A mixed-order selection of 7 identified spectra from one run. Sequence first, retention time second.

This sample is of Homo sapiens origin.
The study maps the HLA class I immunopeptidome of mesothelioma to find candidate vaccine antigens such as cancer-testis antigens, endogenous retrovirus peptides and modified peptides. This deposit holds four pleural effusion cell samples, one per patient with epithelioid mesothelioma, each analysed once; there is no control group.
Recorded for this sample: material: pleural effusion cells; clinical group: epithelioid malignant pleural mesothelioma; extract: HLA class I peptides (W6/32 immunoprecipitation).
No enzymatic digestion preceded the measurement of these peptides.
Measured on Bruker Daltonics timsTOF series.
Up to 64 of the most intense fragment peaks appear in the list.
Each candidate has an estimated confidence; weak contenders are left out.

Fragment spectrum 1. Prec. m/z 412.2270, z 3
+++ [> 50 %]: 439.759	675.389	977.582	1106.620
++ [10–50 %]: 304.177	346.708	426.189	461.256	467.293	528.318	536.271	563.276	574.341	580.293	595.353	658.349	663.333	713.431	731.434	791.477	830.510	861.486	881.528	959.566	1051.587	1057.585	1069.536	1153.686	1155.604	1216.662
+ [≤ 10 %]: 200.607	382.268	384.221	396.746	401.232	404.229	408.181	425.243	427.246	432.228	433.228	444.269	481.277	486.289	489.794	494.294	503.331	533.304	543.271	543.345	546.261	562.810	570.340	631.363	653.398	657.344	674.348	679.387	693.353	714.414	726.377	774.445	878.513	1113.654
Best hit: QEVSVTIRRF
Reliability: strong
Competing matches: none
Peak annotations: 304.177 = y2-H2O, 346.708 = y5^2, 401.232 = internal SVTI, 426.189 = b4-H2O, 439.759 = y7^2, 461.256 = y3-NH3, 543.271 = b5, 574.341 = y4-NH3, 675.389 = y5-NH3, 774.445 = y6-NH3, 791.477 = y6, 861.486 = y7-NH3, 878.513 = y7, 959.566 = y8-H2O, 977.582 = y8, 1051.587 = b9-H2O, 1106.620 = y9
Recorded at 20.6 min

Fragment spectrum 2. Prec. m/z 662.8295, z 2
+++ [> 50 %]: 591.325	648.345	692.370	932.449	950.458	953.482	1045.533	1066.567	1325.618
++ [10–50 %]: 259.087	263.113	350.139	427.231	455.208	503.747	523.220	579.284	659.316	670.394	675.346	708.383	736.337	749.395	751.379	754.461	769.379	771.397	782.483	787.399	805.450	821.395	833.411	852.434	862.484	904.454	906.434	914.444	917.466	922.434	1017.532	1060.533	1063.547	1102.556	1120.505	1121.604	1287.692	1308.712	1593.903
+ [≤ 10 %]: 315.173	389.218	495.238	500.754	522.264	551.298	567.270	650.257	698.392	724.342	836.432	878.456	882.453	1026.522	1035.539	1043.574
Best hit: EEITKWYLGW
Reliability: very strong
Competing matches: none
Peak annotations: 259.087 = b2, 455.208 = b4-H2O, 579.284 = internal TKWY, 591.325 = internal KWYL, 724.342 = y5, 769.379 = b6-H2O, 787.399 = b6, 852.434 = y6, 932.449 = b7-H2O, 950.458 = b7, 953.482 = y7, 1035.539 = a8, 1045.533 = b8-H2O, 1063.547 = b8, 1066.567 = y8, 1102.556 = b9-H2O
Recorded at 51.1 min

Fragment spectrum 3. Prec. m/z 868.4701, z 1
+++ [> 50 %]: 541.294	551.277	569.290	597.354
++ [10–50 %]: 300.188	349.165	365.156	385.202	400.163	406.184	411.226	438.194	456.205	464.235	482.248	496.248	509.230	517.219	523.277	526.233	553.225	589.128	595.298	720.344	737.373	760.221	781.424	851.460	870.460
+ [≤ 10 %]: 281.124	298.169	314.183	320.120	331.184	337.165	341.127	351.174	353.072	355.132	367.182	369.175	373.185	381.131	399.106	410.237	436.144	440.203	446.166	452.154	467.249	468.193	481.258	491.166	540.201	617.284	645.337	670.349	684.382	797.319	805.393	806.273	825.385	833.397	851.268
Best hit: SPSPSLPAL
Reliability: very strong
Competing matches: none
Peak annotations: 298.169 = internal PSL, 300.188 = y3, 369.175 = b4, 385.202 = internal SPSL, 438.194 = b5-H2O, 456.205 = b5, 482.248 = internal PSPSL, 541.294 = a6, 551.277 = b6-H2O, 569.290 = b6, 597.354 = y6, 684.382 = y7, 737.373 = b8, 781.424 = y8, 851.460 = precursor-NH3
Recorded at 37.0 min

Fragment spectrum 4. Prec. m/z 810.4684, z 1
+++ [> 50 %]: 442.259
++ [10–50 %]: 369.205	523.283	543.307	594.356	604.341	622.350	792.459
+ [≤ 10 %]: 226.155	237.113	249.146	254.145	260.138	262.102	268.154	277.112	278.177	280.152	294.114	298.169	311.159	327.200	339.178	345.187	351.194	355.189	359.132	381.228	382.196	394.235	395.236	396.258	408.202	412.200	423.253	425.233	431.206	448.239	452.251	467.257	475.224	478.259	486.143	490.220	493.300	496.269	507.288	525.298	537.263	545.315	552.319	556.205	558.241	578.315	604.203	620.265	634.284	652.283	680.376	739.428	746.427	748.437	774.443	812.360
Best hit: APVTPGVGL
Reliability: very strong
Competing matches: none
Peak annotations: 254.145 = internal PGV, 298.169 = internal PVT, 327.200 = y4-H2O, 351.194 = b4-H2O, 355.189 = internal VTPG, 369.205 = b4, 442.259 = y5, 452.251 = internal PVTPG, 523.283 = b6, 525.298 = y6-H2O, 543.307 = y6, 594.356 = a7, 604.341 = b7-H2O, 622.350 = b7, 739.428 = y8, 792.459 = precursor-H2O
Recorded at 28.7 min

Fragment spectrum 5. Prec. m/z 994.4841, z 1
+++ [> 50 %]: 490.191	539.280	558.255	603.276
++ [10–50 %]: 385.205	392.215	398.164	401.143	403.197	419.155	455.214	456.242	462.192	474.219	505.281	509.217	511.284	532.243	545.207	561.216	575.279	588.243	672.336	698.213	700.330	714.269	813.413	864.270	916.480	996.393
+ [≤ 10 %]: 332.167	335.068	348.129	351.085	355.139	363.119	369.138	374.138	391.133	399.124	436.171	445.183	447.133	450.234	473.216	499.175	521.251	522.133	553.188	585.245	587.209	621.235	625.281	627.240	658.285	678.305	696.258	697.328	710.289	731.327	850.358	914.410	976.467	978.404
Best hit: AEAM[+15.9949]ALPLY
Reliability: very strong
Competing matches: none
Peak annotations: 332.167 = internal M[+15.9949]AL, 392.215 = y3, 401.143 = b4-H2O, 403.197 = internal AM[+15.9949]AL, 419.155 = b4, 462.192 = a5, 490.191 = b5, 539.280 = b6-CH4SO, 575.279 = a6, 603.276 = b6, 672.336 = a7, 700.330 = b7, 813.413 = b8, 976.467 = precursor-H2O
Recorded at 35.2 min

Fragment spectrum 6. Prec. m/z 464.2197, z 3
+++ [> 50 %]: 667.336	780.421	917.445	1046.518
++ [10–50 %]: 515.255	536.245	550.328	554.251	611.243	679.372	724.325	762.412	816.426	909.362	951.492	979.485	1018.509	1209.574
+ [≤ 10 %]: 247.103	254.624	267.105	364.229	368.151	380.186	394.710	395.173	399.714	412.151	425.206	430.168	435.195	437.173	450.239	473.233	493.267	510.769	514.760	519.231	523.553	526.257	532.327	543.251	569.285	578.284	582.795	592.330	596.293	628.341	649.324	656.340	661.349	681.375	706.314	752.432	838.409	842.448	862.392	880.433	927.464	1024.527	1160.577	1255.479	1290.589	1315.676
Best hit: TEHSVLIHEYY
Reliability: very strong
Competing matches: none
Peak annotations: 267.105 = internal EH, 364.229 = internal LIH, 368.151 = b3, 380.186 = internal IHE, 430.168 = internal HEY, 437.173 = b4-H2O, 450.239 = b8-H2O^2, 493.267 = internal LIHE, 514.760 = b9-H2O^2, 526.257 = a5, 536.245 = b5-H2O, 543.251 = internal IHEY, 554.251 = b5, 596.293 = b10-H2O^2, 611.243 = y4, 649.324 = b6-H2O, 667.336 = b6, 706.314 = y5-H2O, 724.325 = y5, 752.432 = a7, 762.412 = b7-H2O, 780.421 = b7, 1046.518 = b9, 1160.577 = y9, 1209.574 = b10
Recorded at 20.8 min

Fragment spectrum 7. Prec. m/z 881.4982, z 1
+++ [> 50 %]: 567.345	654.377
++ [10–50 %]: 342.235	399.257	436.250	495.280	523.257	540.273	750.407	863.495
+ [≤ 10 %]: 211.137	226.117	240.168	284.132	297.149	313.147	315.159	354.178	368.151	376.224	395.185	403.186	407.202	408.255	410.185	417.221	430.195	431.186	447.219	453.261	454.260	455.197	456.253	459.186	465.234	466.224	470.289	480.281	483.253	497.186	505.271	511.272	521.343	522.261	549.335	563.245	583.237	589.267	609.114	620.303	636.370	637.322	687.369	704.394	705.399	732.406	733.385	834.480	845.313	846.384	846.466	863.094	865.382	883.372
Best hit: QVSPAGPIL
Reliability: very strong
Competing matches: none
Peak annotations: 226.117 = internal PAG, 313.147 = internal SPAG, 315.159 = b3, 342.235 = y3, 395.185 = b4-NH3, 399.257 = y4, 436.250 = internal PAGPI, 466.224 = b5-NH3, 470.289 = y5, 483.253 = b5, 522.261 = b6-H2O, 540.273 = b6, 567.345 = y6, 620.303 = b7-NH3, 636.370 = y7-H2O, 637.322 = b7, 654.377 = y7, 733.385 = b8-NH3, 750.407 = b8, 863.495 = precursor-H2O
Recorded at 32.5 min